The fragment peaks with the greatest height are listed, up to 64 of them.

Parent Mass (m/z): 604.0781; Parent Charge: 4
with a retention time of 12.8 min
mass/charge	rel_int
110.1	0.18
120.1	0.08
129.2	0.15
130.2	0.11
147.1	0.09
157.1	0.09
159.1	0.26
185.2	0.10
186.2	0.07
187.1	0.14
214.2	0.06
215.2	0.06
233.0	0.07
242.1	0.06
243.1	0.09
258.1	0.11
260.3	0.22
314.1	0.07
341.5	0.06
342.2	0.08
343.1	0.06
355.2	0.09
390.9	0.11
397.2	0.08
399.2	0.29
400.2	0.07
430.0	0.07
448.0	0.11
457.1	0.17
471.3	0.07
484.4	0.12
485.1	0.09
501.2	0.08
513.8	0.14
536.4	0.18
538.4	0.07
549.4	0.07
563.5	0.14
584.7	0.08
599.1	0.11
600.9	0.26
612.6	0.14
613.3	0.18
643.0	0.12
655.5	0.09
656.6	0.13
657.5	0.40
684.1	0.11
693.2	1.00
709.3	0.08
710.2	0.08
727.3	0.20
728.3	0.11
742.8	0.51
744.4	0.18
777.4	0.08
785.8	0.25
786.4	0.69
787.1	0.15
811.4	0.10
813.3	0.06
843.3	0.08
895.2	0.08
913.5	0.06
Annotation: y1 at 147.1 | y2 at 260.3 | y3 at 397.2 | y6 at 811.4 | y8 2+ at 536.4 | y9 2+ at 600.9 | y10 2+ at 657.5 | y11 2+ at 693.2 | y12 2+ at 742.8 | y13 2+ at 786.4 | b4 at 501.2 | b6 at 744.4 | b7 at 843.3 | y1-H2O at 129.2 | b4-NH3 at 484.4 | b5-NH3 at 613.3 | b6-NH3 at 727.3 | b8-NH3 at 913.5 | b2-NH3 or y2-NH3 at 243.1 | imm(H) at 110.1 | imm(F) at 120.1 | b6-NH3 13C at 728.3
Proposed peptides:
1. QMKLENVSVALEFLEREHIK (near certain)
Molecular formula: C107H177N29O32S
Monoisotopic mass: 2412.2835 Da
Mass error: -0.1 ppm
Intensity explained: 53%
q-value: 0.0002
Order not shown by the fragments: Q1-L4, E5-N6, F13-L14, E15-E17

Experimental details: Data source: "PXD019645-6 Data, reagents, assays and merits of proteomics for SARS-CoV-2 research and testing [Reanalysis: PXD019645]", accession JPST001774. Protein cleavage by trypsin. The peptides were measured on Orbitrap Fusion Lumos. Expect fragment mass errors of up to 0.5 m/z.